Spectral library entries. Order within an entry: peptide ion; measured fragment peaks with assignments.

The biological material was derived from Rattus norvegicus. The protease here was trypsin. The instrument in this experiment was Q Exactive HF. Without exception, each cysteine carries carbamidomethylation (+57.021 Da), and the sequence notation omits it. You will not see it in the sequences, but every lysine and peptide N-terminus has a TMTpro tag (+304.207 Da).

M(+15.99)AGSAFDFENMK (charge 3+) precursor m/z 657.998
* 110.0713 12
* 112.1121 4
* 120.0808 100 [immonium F]
* 209.1649 14
* 230.1703 6
* 233.1804 4
* 235.1078 10 [internal FD-CO]
* 249.1235 4 [internal FE-CO]
* 263.1023 12 [internal FD]
* 277.1186 6 [internal FE]
* 305.2145 11 [cleaved tag]
* 323.2252 8
* 334.1400 4 [internal AFD]
* 338.2076 4
* 388.2886 8
* 436.2553 4
* 440.2831 4
* 451.2933 4
* 451.3199 56 [y1]
* 452.2498 9 [b1]
* 523.2872 4 [b2]
* 534.3572 4
* 563.7981 7
* 564.3116 3
* 580.3087 10 [b3]
* 582.3609 14 [y2]
* 598.3569 5
* 603.3429 4 [b4-CH4SO]
* 633.3350 6
* 639.3452 4 [a4]
* 649.3315 16 [b4-H2O]
* 651.3462 9
* 667.3406 19 [b4]
* 674.3793 7 [b5-CH4SO]
* 679.3775 7 [y3-NH3]
* 696.4039 17 [y3]
* 704.3685 4
* 710.3813 4 [a5]
* 712.3981 5
* 720.3682 9 [b5-H2O]
* 722.3833 18
* 738.3784 29 [b5]
* 742.4057 4
* 808.4196 7 [y4-NH3]
* 821.4459 4 [b6-CH4SO]
* 825.4471 7 [y4]
* 846.5374 5
* 869.4508 4
* 885.4464 7 [b6]
* 907.4961 3
* 936.4745 17 [b7-CH4SO]
* 984.4784 19
* 1000.4734 27 [b7]
* 1294.7902 6
* 1363.7064 3
* 1521.8330 7
* 1574.8309 3
* 1577.8413 7
* 1634.9176 4
* 1735.9681 11
* 1793.9596 4
* 1810.9738 7
* 1814.9933 5
* 1972.1213 37
Estimated confidence: 0.99

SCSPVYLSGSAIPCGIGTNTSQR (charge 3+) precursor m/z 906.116
* 136.0755 27 [immonium Y]
* 169.1333 2
* 175.1188 2 [y1]
* 214.0820 3
* 230.0956 2 [internal PC-CO]
* 245.0953 2
* 249.1595 2 [internal YL-CO]
* 258.0905 3 [internal PC]
* 277.1544 2 [internal YL]
* 285.1186 2
* 315.1120 3 [internal PCG]
* 327.1656 2
* 346.1759 2
* 400.2010 2
* 428.1954 2 [internal IPCG]
* 451.3197 2
* 552.2773 2 [b2]
* 580.3625 2
* 605.2990 2 [y5]
* 621.2985 5 [b3-H2O]
* 639.3090 14 [b3]
* 717.4218 2
* 718.3506 4 [b4-H2O]
* 736.3614 5 [b4]
* 763.3693 12 [y7]
* 807.4350 8 [a5]
* 831.4653 4
* 834.4274 2
* 835.4298 67 [b5]
* 876.4534 2 [y8]
* 933.4745 10 [y9]
* 970.4985 4 [a6]
* 987.5544 4
* 998.4933 57 [b6]
* 1070.5918 4
* 1083.5840 2 [a7]
* 1093.5050 7 [y10]
* 1099.5493 2
* 1111.5779 21 [b7]
* 1146.5311 3
* 1172.5463 3 [y11-H2O]
* 1173.5347 5 [y11-NH3]
* 1180.5988 2 [b8-H2O]
* 1190.5573 100 [y11]
* 1198.6095 9 [b8]
* 1233.6586 2
* 1237.6204 2 [b9-H2O]
* 1303.6421 8 [y12]
* 1306.6429 2
* 1324.6530 3 [b10-H2O]
* 1342.6633 3 [b10]
* 1374.6783 2 [y13]
* 1380.7271 2
* 1395.6895 3 [b11-H2O]
* 1413.7001 4 [b11]
* 1496.8182 4
* 1518.7322 2 [y15]
* 1526.7794 2 [b12]
* 1560.8160 8
* 1605.7634 2 [y16]
* 1624.8134 4
* 1682.8811 5
* 1746.8795 8
* 1810.8658 2
Estimated confidence: 0.99

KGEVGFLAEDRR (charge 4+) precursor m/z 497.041
* 110.0712 66
* 120.0808 26 [immonium F]
* 147.0765 16
* 166.1136 43 [y2(2+)]
* 175.1189 30 [y1]
* 198.0873 8
* 216.0979 8
* 223.6271 10 [y3(2+)]
* 230.1704 12
* 244.0928 10
* 305.2145 23 [cleaved tag]
* 312.6930 10
* 323.2249 17
* 331.2202 16 [y2]
* 388.2878 15
* 390.3038 10
* 418.2986 52
* 433.2647 9
* 451.3200 33
* 456.2674 13
* 508.3415 72
* 527.3629 14
* 555.3576 67
* 578.3770 8
* 579.3792 85
* 629.2997 11 [y5-NH3]
* 646.3264 8 [y5]
* 670.3835 50
* 687.4109 14
* 692.4629 39
* 742.3839 8 [y6-NH3]
* 770.4485 29 [b9(2+)]
* 798.4431 88
* 835.9508 12
* 848.4949 11
* 848.9438 12
* 866.5045 14
* 883.5323 9
* 923.5812 17 [b3]
* 946.4750 10 [y8-NH3]
* 1062.5699 13 [y9]
* 1079.6708 38 [b5]
* 1167.5822 9
* 1174.6072 17
* 1194.6556 10
* 1198.7444 12 [a6]
* 1226.7394 24 [b6]
* 1240.6844 10
* 1327.7166 24
* 1331.7300 42
* 1487.8539 29
* 1646.8488 21
* 1651.8706 16
* 1661.8671 10
* 1664.8705 44
* 1668.8921 21
* 1671.8990 38
* 1692.8657 17
* 1806.9935 8
* 1809.9960 19
* 1825.0088 100
* 1829.0219 45
* 1854.0049 14
* 1985.1418 74 [precursor]
Estimated confidence: 0.99

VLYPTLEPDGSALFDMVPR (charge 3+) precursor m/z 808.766
* 120.0808 9 [immonium F]
* 136.0758 13 [immonium Y]
* 169.0972 4
* 171.1129 5 [internal PT-CO]
* 175.1190 5 [y1]
* 181.0972 15 [internal PT-H2O]
* 185.0921 4 [internal PD-CO]
* 199.1078 5 [internal PT]
* 213.0871 9 [internal PD]
* 243.1342 4 [y4-NH3(2+)]
* 255.1453 6 [y2-NH3]
* 270.1087 8 [internal PDG]
* 272.1719 18 [y2]
* 294.1815 4
* 305.2147 5 [cleaved tag]
* 339.1307 5
* 348.2568 9
* 357.1406 4 [internal PDGS]
* 371.2405 4 [y3]
* 376.2881 5 [a1]
* 404.2831 22 [b1]
* 410.1672 4
* 428.1778 4 [internal PDGSA]
* 441.2345 5 [internal PTLE]
* 450.1625 3
* 451.3203 5
* 452.2836 3
* 502.2812 25 [y4]
* 513.2670 4
* 516.3633 3
* 517.3672 47 [b2]
* 567.3102 6
* 617.3082 11 [y5]
* 624.3323 7
* 652.4360 11 [a3]
* 667.3741 13
* 679.4285 7
* 680.4308 100 [b3]
* 695.3688 46
* 764.3765 26 [y6]
* 769.4219 4
* 780.4576 12
* 787.4315 4
* 803.3577 4
* 834.5034 4
* 860.5204 38 [b5-H2O]
* 877.4606 24 [y7]
* 878.5302 28 [b5]
* 916.4894 6
* 934.4991 13
* 945.6095 4
* 948.4977 17 [y8]
* 963.6209 3 [a6]
* 973.6049 5 [b6-H2O]
* 991.6153 8 [b6]
* 1035.5299 8 [y9]
* 1092.5525 39 [y10]
* 1102.5846 5
* 1120.6589 22 [b7]
* 1207.5784 21 [y11]
* 1286.6179 7 [y12-H2O]
* 1304.6316 95 [y12]
* 1415.6624 4 [y13-H2O]
* 1433.6746 8 [y13]
Estimated confidence: 0.99

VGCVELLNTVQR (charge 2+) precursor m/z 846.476
* 110.0712 1
* 175.1189 6 [y1]
* 230.1702 5
* 232.1768 2
* 233.1803 3
* 286.1510 2 [y2-NH3]
* 305.2143 6 [cleaved tag]
* 323.2249 2
* 362.2358 2
* 376.2881 5 [a1]
* 402.2456 1 [y3]
* 404.2829 10 [b1]
* 421.2730 1
* 449.2678 5
* 451.3196 3
* 461.3039 2 [b2]
* 503.2930 2 [y4]
* 508.3411 4
* 593.3393 1 [a3]
* 600.3091 1 [y5-NH3]
* 617.3358 2 [y5]
* 621.3349 4 [b3]
* 631.4106 2
* 636.4000 2
* 659.4045 5
* 720.4031 4 [b4]
* 723.4321 7
* 730.4197 2 [y6]
* 730.4766 2
* 758.4731 8
* 836.5159 5
* 843.5043 7 [y7]
* 849.4454 11 [b5]
* 857.5410 8
* 935.5866 4
* 962.5307 3 [b6]
* 963.5330 4 [b6 isotope]
* 970.6253 5
* 972.5468 2 [y8]
* 973.5504 2 [y8 isotope]
* 1034.6538 2
* 1057.6556 1
* 1071.6162 3 [y9]
* 1075.6144 5 [b7]
* 1189.6567 2 [b8]
* 1231.6458 3 [y10]
* 1244.7892 3
* 1288.6685 23 [y11]
* 1387.7327 4
* 1460.7638 5
* 1462.7729 4
* 1487.7806 3
* 1491.7917 2
* 1514.7784 8
* 1517.7885 11
* 1531.7998 88
* 1535.8123 60
* 1559.8000 2
* 1562.8098 7
* 1647.9236 1
* 1673.9243 2
* 1675.9142 2
* 1691.9375 100 [precursor]
* 1693.0516 17
Estimated confidence: 0.99

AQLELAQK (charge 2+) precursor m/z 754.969
* 110.0713 32
* 120.0808 6
* 136.0757 5
* 138.0550 18
* 168.0656 4
* 175.1189 7
* 204.0867 6
* 230.1703 34
* 232.1770 9
* 233.1804 18
* 305.2145 30 [cleaved tag]
* 323.2251 36
* 348.2569 11 [a1]
* 376.2518 16 [b1]
* 388.2887 13
* 420.2416 36
* 434.2569 9
* 440.2828 7
* 451.2743 12
* 451.3201 53 [y1]
* 463.2839 6
* 468.2777 4
* 486.2885 5
* 491.2786 30
* 504.3105 15 [b2]
* 522.3573 28
* 557.3263 6
* 579.3790 12 [y2]
* 600.3502 4
* 617.3965 9 [b3]
* 621.4258 5
* 650.4166 18 [y3]
* 672.3842 7
* 676.3981 4
* 678.4471 6
* 694.3813 5
* 734.3796 28
* 746.4370 32 [b4]
* 763.5005 16 [y4]
* 775.5004 43
* 832.5218 53
* 859.5211 21 [b5]
* 888.4525 15
* 892.5419 11 [y5]
* 930.5591 19 [b6]
* 959.5271 11
* 987.5228 23
* 1005.6273 9 [y6]
* 1018.6010 15
* 1058.5404 10
* 1089.6387 16
* 1133.6849 7 [y7]
* 1239.6959 7
* 1279.6895 4
* 1296.7180 20
* 1331.7421 7
* 1334.7559 4
* 1347.7435 19
* 1348.7350 56
* 1351.7487 22
* 1352.7701 21
* 1353.7100 27
* 1353.7408 13
* 1508.8622 100
Estimated confidence: 0.99